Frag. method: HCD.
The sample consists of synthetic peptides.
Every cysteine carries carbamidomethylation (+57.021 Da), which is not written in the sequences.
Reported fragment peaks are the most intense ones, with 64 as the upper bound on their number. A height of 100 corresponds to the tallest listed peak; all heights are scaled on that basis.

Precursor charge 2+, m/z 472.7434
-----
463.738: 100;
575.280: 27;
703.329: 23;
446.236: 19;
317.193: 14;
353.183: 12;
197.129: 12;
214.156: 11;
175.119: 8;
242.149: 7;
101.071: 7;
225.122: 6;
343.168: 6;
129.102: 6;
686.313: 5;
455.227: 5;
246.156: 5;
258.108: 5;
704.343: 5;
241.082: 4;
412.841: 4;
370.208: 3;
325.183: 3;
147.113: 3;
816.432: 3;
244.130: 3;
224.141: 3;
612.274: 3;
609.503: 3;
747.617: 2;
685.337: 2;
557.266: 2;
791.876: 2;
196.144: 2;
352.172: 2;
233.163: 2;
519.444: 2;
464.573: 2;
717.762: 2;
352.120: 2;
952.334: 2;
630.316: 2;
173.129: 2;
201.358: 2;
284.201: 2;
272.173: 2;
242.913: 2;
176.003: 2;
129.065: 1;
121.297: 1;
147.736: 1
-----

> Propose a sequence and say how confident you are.
QLQEEAAR
Assignment confidence: 99%

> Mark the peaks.
175.119 -> y(1) | 246.156 -> y(2) | 317.193 -> y(3) | 446.236 -> y(4) | 575.280 -> y(5) | 352.172 -> y(6) 2+ | 242.149 -> b(2) | 370.208 -> b(3) | 557.266 -> y(5)-H2O | 686.313 -> y(6)-NH3 | 343.168 -> y(6)-H2O 2+ | 224.141 -> b(2)-H2O | 225.122 -> b(2)-NH3 | 353.183 -> b(3)-NH3 | 101.071 -> a(1) | 214.156 -> a(2) | 463.738 -> prec-H2O 2+ | 258.108 -> internal QE